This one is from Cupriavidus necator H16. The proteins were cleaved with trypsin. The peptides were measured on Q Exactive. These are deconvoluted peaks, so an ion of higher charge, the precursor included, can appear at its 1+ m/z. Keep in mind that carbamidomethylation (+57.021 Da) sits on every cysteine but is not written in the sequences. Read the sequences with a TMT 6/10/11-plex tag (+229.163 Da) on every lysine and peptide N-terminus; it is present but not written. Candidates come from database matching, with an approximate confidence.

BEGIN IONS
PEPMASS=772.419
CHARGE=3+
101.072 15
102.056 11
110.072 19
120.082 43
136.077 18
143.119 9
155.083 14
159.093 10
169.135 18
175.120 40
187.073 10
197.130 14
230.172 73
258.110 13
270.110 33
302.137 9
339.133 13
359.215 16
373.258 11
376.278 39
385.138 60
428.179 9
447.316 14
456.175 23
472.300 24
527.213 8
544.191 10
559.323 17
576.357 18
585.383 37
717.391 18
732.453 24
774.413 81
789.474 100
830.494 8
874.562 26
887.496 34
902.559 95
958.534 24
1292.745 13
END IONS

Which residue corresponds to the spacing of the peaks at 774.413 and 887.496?
Observed 113.083, residue mass 113.084, matched to leucine or isoleucine (L/I).

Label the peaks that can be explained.
* 789.474 = b5
* 902.559 = b6
* 774.413 = y8
* 230.172 = intact tag
* 385.138 = internal PGDD
* 120.082 = immonium F
* 175.120 = y1
* 585.383 = b3
* 887.496 = y9
* 270.110 = internal PGD
* 874.562 = a6
* 958.534 = y10
* 732.453 = b4
* 472.300 = b2
* 456.175 = internal PGDDA
* 717.391 = y7
* 559.323 = y5
* 359.215 = b1
* 155.083 = internal PG
* 258.110 = internal DAA
* 373.258 = y3
* 102.056 = immonium E
* 187.073 = internal DA
* 527.213 = internal PGDDAA

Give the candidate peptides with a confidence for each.
ELLFGLPGDDAALGSAGEVVR, near certain, 99%

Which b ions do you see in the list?
b1, b2, b3, b4, b5 and b6.

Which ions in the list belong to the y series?
y1, y3, y5, y7, y8, y9 and y10.